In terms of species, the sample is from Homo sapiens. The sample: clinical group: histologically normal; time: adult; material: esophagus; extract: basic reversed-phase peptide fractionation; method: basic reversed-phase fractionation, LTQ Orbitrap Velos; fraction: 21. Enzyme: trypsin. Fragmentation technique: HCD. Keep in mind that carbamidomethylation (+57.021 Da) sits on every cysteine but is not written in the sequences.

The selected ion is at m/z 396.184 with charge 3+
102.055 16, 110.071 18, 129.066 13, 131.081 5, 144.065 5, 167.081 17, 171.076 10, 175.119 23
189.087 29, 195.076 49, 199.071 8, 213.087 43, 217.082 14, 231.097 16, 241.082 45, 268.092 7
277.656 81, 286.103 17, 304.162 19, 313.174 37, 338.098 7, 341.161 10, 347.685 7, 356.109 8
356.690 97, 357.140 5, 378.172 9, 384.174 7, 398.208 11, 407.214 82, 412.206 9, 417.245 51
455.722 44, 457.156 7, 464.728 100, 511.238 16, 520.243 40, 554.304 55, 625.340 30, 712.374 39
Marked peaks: y(8) 2+ = 464.728, y(6) 2+ = 356.690, y(7) 2+ = 407.214, y(4) 2+ = 277.656, y(4) = 554.304, y(3) = 417.245, b(2)-H2O = 241.082, y(8)-H2O 2+ = 455.722, y(9)-H2O 2+ = 520.243, y(6) = 712.374, y(5) 2+ = 313.174, y(5) = 625.340, int(TS) = 189.087, y(1) = 175.119, y(2) = 304.162, H immonium = 110.071, a(1) = 102.055, a(2) = 231.097, int(DT) = 217.082, y(7)-H2O 2+ = 398.208, int(TS-H2O) = 171.076, int(DT-H2O) = 199.071, b(3)-H2O = 356.109, y(6)-H2O 2+ = 347.685, b(4)-H2O = 457.156
Suggested sequence: EQ[Deamidated]DTSAHLER, 99%
Theoretical neutral mass: 1185.5262 Da | Bond coverage: 8 of 9 | Order taken from the database: E1-Q2